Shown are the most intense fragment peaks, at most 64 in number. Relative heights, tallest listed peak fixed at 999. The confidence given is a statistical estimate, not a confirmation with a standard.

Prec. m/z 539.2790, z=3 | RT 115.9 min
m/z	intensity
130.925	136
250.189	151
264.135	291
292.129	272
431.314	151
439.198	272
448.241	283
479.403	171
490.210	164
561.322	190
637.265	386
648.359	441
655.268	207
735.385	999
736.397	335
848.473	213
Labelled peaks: 264.135 = a2, 292.129 = b2, 439.198 = b3, 448.241 = y4, 561.322 = y5, 637.265 = b5-H2O, 648.359 = y6, 655.268 = b5, 735.385 = y7, 736.397 = y13 2+, 848.473 = y8
Top candidate: [+57.0215]-SFFSEIISSISDVK
Probability: 90%
Other possibilities: none close
Modified residues: carbamidomethylation on the N-terminus; Chemical formula: C73H114N16O25; Theoretical neutral mass: 1614.8141 Da; Precursor error: +0.7 ppm; Matched intensity: 83%; Bonds covered: 9 of 13; Residues whose order the peaks leave open: S4-E5, S11-K14

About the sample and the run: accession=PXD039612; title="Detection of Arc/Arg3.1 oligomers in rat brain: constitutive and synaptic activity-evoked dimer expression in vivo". This sample is of Rattus norvegicus origin. Protease used: trypsin. Fragment spectra were generated by HCD and measured on Orbitrap Exploris 480.